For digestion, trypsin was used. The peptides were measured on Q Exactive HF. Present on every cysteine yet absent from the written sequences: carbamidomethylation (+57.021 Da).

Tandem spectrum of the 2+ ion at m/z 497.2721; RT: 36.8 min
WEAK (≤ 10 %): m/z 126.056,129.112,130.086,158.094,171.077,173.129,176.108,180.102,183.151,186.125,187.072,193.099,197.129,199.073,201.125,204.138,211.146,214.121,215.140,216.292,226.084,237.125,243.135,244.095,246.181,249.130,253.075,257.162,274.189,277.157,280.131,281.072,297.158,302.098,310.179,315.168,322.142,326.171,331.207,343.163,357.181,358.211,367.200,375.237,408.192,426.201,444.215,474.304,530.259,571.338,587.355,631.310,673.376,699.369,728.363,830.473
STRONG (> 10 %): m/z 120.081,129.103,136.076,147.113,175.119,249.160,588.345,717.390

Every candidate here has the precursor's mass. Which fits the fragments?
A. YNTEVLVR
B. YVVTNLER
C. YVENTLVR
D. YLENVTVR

Best fit: D
Matching the b and y ions to the spectrum gives 3 for A, 2 for B, 3 for C and 8 for D.

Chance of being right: 0.99
Assigned peaks: 175.119: y1, 274.189: y2, 375.237: y3, 474.304: y4, 588.345: y5, 717.390: y6, 830.473: y7, 277.157: b2, 158.094: y1-NH3, 257.162: y2-NH3, 358.211: y3-NH3, 249.160: a2, 173.129: int VT-CO, 186.125: int NV-CO, 201.125: int VT, 214.121: int NV, 215.140: int LE-CO, 226.084: int EN-H2O, 243.135: int LE, 244.095: int EN, 297.158: int NVT-H2O, 315.168: int NVT, 343.163: int ENV, 129.112: imm. R, 136.076: imm. Y